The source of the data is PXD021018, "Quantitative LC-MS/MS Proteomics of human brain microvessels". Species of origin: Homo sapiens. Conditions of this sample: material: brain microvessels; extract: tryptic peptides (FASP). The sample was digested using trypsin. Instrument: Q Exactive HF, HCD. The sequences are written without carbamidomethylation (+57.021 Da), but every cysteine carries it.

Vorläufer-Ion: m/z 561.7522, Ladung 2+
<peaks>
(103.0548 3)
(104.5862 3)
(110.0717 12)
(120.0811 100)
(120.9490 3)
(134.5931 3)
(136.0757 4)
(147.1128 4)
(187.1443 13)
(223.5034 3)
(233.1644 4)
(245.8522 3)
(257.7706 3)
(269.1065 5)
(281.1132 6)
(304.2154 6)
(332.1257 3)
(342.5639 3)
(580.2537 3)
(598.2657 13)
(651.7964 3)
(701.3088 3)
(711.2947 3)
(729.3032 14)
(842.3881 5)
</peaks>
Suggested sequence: MHESLMLFD, 98%
Formula: C49H75N11O15S2 | Theoretical neutral mass: 1121.4886 Da | Error: +1.2 ppm | Share of listed intensity explained: 73% | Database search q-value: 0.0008 | Protein: Guanine nucleotide-binding protein G(o) subunit alpha (GNAO1, P09471) | Protein positions: 244-252 | Species: Homo sapiens | Peptide ends: one end was not made by the enzyme | Residues whose order the peaks leave open: M1-H2, E3-L5, F8-D9
Peak labels: {"imm. H": 110.0717, "imm. F": 120.0811, "b2+": 269.1065, "y2+": 281.1132, "b5-H2O+": 580.2537, "b5+": 598.2657, "a6+": 701.3088, "b6-H2O+": 711.2947, "b6+": 729.3032, "b7+": 842.3881}